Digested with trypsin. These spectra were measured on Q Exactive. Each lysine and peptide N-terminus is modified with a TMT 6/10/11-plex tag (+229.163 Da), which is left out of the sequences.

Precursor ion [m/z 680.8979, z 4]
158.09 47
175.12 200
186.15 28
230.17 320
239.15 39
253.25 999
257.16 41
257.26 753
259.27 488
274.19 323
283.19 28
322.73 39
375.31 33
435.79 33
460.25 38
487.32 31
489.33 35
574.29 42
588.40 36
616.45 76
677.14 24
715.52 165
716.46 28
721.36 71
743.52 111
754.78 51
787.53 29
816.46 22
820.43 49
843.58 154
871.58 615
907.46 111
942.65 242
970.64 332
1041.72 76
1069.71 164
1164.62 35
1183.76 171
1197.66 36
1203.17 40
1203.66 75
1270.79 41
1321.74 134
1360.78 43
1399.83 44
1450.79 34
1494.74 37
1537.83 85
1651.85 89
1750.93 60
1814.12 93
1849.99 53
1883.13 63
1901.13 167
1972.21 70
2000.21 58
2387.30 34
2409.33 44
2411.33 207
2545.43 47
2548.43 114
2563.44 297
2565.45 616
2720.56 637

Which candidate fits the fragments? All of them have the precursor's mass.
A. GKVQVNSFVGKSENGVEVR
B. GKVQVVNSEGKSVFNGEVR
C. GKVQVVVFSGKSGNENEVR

Selected: B, GKVQVVNSEGKSVFNGEVR. Matching the b and y ions to the spectrum gives 9 for A, 25 for B and 11 for C.

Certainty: very strong
Matched peaks:
2720.56,prec
871.58,b4
970.64,b5
274.19,y2
230.17,intact tag
942.65,a5
175.12,y1
1183.76,b7
1901.13,b12
715.52,a3
1069.71,b6
843.58,a4
1321.74,y10
743.52,b3
907.46,y8
1814.12,b11
1651.85,y13
1537.83,y12
1041.72,a6
616.45,a2
721.36,y6
1972.21,a13
1883.13,b12-H2O
1750.93,y14
2000.21,b13
1849.99,y15
820.43,y7
158.09,y1-NH3
1399.83,b9
1360.78,prec^2+
574.29,y5
1270.79,b8
257.16,y2-NH3
322.73,b2^2+
460.25,y4
1450.79,y11
816.46,b17^3+